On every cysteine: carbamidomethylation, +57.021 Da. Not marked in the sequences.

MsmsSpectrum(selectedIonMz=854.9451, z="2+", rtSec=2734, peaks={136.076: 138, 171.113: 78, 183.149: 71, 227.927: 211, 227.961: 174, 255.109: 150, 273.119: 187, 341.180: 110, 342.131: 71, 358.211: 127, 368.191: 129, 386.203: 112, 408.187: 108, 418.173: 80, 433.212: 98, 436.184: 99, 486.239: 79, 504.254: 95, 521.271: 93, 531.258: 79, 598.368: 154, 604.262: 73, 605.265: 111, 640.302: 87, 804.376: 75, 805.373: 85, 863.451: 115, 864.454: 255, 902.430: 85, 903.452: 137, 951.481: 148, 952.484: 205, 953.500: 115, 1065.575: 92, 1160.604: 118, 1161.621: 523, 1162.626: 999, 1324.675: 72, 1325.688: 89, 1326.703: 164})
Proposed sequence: LGGSAYPLSPEDYVLK
Match confidence: fairly confident, 90%
Other possibilities: none
Precursor mass error: +2.2 ppm
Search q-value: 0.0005
Fragment assignments:
  136.076 imm Y
  368.191 b5-H2O
  358.211 a5
  1160.604 y10
  863.451 y7
  386.203 b5
  531.258 b6-H2O
  171.113 b2

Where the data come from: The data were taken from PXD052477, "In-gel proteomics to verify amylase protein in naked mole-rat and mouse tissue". Species in the dataset: Mus musculus and Heterocephalus glaber. Recorded for this sample: extract: in-gel tryptic digest. Digest: trypsin. The fragmentation method was HCD, and the measurements were made on Orbitrap Exploris 480.